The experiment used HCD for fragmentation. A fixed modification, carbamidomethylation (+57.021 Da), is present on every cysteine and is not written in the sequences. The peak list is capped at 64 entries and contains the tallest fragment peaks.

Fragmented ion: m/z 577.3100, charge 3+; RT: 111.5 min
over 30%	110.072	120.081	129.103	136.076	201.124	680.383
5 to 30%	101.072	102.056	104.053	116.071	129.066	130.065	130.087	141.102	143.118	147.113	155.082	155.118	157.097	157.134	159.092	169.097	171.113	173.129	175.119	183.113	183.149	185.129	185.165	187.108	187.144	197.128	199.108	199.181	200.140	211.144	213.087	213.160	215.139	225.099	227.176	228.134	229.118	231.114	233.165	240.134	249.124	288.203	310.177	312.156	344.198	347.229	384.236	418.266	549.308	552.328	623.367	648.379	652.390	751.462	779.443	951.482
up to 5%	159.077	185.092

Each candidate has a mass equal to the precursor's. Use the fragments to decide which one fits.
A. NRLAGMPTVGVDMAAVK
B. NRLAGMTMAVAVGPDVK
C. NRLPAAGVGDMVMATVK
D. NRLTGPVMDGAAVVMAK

(C)
Matching b and y ions: 2 for A, 2 for B, 10 for C and 2 for D.

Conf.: very high
Annotated peaks: M immonium (104.053), y1-H2O (129.103), y1-NH3 (130.087), y1 (147.113), y4-NH3²⁺ (201.124), int. AGV (228.134), int. PAA (240.134), y3 (347.229), b3 (384.236), y4 (418.266), y5 (549.308), b5 (552.328), b6 (623.367), y6 (648.379), a7 (652.390), b7 (680.383), a8 (751.462), b8 (779.443)